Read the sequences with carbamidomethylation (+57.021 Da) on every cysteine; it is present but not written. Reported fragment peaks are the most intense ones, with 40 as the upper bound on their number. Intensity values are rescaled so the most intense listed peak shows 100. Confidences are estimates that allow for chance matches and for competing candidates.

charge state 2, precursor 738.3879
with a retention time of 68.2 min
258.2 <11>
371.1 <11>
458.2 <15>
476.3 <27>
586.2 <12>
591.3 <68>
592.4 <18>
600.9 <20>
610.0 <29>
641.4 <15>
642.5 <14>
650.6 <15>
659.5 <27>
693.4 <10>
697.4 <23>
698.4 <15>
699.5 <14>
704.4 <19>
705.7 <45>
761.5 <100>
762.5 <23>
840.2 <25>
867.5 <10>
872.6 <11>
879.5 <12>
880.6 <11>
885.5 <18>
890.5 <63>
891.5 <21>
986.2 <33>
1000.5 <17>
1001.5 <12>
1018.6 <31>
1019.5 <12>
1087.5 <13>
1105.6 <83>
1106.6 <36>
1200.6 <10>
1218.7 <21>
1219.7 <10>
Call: SAVLSQEGIDSLTR
Estimated confidence: very strong
Modifications: none
Theoretical neutral mass: 1474.7627 Da
Backbone bonds with an ion: 11 of 13
Precursor neutral mass: 1474.761 Da
Explained peaks: {"258.2": "b3", "371.1": "b4", "458.2": "b5", "476.3": "y4", "586.2": "b6", "591.3": "y5", "592.4": "y5 M+1", "610.0": "y11²⁺", "659.5": "y12²⁺", "697.4": "b7-H2O", "704.4": "y6", "761.5": "y7", "762.5": "y7 M+1", "867.5": "b9-H2O", "872.6": "y8-H2O", "885.5": "b9", "890.5": "y8", "891.5": "y8 M+1", "1000.5": "b10", "1018.6": "y9", "1019.5": "y9 M+1", "1087.5": "b11", "1105.6": "y10", "1106.6": "y10 M+1", "1200.6": "b12", "1218.7": "y11", "1219.7": "y11 M+1"}

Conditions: The proteins had been digested by trypsin. The mass spectrometer used was LTQ Orbitrap Velos, with CID as the fragmentation method. Fragment masses are of low resolution, good to about 0.5 m/z.